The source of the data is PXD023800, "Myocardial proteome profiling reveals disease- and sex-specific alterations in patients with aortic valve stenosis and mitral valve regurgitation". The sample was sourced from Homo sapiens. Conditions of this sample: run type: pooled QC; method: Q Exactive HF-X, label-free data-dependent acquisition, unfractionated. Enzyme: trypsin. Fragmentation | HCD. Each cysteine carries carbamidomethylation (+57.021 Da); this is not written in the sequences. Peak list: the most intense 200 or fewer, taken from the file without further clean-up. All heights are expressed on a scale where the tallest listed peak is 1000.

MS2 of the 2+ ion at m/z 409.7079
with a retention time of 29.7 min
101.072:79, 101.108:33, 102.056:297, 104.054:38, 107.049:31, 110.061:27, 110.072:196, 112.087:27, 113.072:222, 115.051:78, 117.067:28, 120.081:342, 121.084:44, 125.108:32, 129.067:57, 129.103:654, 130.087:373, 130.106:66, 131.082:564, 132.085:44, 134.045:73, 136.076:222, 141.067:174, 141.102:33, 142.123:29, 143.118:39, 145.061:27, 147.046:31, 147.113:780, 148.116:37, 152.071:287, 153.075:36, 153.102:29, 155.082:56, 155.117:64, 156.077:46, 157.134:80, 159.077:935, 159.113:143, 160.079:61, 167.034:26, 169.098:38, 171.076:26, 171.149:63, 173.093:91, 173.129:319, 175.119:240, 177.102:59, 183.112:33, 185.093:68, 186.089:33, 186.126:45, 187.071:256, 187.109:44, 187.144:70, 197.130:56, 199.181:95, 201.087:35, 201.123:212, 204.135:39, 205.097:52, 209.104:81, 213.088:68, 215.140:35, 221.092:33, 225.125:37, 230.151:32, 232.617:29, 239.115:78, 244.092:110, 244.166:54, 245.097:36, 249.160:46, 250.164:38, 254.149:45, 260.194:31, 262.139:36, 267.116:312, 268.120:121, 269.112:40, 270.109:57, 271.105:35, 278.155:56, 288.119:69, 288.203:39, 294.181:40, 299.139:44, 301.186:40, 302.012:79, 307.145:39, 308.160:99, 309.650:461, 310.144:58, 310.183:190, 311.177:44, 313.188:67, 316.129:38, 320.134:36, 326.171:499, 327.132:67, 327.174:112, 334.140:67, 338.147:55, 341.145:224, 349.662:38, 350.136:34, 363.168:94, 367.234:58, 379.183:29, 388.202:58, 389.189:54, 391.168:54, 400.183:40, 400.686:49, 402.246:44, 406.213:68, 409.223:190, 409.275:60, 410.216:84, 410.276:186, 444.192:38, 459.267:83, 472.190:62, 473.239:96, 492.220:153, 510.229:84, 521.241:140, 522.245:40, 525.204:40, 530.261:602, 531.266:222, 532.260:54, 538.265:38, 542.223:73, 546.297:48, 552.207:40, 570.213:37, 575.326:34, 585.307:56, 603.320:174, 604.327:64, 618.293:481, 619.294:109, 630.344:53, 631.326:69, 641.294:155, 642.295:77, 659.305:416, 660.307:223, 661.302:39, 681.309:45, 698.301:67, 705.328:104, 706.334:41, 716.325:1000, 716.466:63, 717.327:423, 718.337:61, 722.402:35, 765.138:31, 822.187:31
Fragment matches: 101.07 imm. Q, 101.11 imm. K, 104.05 imm. M, 129.10 y1-H2O, 130.09 y1-NH3, 130.11 y1-H2O isotope, 147.11 y1, 148.12 y1 isotope, 173.13 a2, 183.11 b2-H2O, 201.12 b2, 278.16 y2, 309.65 y5++, 388.20 y3-H2O, 389.19 y3-NH3, 406.21 y3, 521.24 y4, 522.25 y4 isotope, 618.29 y5, 619.29 y5 isotope, 705.33 y6, 706.33 y6 isotope
Best match: LSPDQMK - secure, 99%
Modified residues: none
Formula: C34H59N9O12S
Calculated monoisotopic mass: 817.4004 Da
Precursor error: +1.0 ppm
Share of listed intensity explained: 22%
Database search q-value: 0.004
Species: Homo sapiens